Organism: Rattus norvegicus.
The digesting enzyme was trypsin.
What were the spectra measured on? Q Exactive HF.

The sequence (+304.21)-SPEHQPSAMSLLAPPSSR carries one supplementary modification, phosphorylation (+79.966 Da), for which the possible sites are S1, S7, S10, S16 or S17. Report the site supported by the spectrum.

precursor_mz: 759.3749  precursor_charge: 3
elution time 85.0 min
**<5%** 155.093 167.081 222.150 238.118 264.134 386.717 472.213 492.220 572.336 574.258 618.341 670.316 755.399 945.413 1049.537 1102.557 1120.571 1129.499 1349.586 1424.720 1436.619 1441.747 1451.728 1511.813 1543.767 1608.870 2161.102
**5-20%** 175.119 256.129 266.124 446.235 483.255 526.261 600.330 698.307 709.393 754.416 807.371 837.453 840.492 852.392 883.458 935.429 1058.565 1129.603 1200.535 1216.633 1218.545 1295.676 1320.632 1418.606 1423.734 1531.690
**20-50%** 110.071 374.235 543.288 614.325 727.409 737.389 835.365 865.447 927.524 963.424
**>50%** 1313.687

The modification is placed on S1, which gives (+304.21)-S(+79.97)PEHQPSAMSLLAPPSSR. It is S1, and not S7, that fits b4+ at 835.365, b5+ at 963.424 and y13+ at 1313.687. S1 fits b4+ at 835.365, b5+ at 963.424 and y13+ at 1313.687; the alternative, S10, fails to. What is seen for y5+ at 543.288, b5+ at 963.424 and y13+ at 1313.687 fits S1 and does not fit S16.

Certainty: near certain, 99%
Ion assignments:
* 1313.687 = y13+
* 543.288 = y5+
* 110.071 = imm(H)
* 865.447 = b5-H3PO4+
* 963.424 = b5+
* 737.389 = b4-H3PO4+
* 727.409 = y7+
* 835.365 = b4+
* 927.524 = y9+
* 614.325 = y6+
* 1058.565 = y10+
* 600.330 = b3-H3PO4+
* 698.307 = b3+
* 1418.606 = b10-H2O+
* 807.371 = a4+
* 526.261 = y5-NH3+
* 840.492 = y8+
* 1216.633 = y12+
* 709.393 = y7-H2O+
* 1129.603 = y11+
* 935.429 = a5+
* 1423.734 = y14-H2O+
* 266.124 = int HQ
* 1295.676 = y13-H2O+
* 256.129 = int PSA
* 1218.545 = b8+
* 175.119 = y1+
* 1531.690 = b11-H2O+
* 446.235 = y4+
* 1200.535 = b8-H2O+
* 1129.499 = b7-H2O+
* 1441.747 = y14+
* 1349.586 = b9+
* 238.118 = int PSA-H2O
* 492.220 = int PEHQ
* 1424.720 = y14-NH3+
* 1049.537 = b7-H3PO4+
* 1120.571 = b8-H3PO4+
* 945.413 = b5-H2O+
* 670.316 = a3+
* 1451.728 = b11-H3PO4+
* 472.213 = b1+
* 1436.619 = b10+
* 574.258 = b7++